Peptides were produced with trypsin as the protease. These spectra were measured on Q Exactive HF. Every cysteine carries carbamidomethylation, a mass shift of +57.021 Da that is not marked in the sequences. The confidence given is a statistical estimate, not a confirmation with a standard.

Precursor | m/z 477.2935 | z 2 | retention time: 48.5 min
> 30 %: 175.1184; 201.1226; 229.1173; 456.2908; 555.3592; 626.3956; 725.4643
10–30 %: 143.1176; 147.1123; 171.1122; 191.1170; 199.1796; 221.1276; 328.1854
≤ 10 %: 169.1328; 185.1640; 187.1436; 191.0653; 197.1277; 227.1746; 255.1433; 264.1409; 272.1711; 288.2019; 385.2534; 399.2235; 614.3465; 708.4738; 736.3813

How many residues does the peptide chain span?
A total of 9 residues.

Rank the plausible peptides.
1. DIVAVALPR: firm, 99%

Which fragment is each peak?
{"175.12": "y1", "272.17": "y2", "385.25": "y3", "456.29": "y4", "555.36": "y5", "626.40": "y6", "725.46": "y7", "229.12": "b2", "328.19": "b3", "399.22": "b4", "255.14": "y2-NH3", "201.12": "a2", "143.12": "internal VA-CO", "171.11": "internal VA"}

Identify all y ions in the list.
y1, y2, y3, y4, y5, y6 and y7.

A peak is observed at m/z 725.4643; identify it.
m/z 725.4643 is identified as y7, representing the last 7 residues (VAVALPR), charge 1+.

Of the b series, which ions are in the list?
b2, b3 and b4.

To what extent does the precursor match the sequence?
Theoretical m/z 477.2926; mass error +2.0 ppm.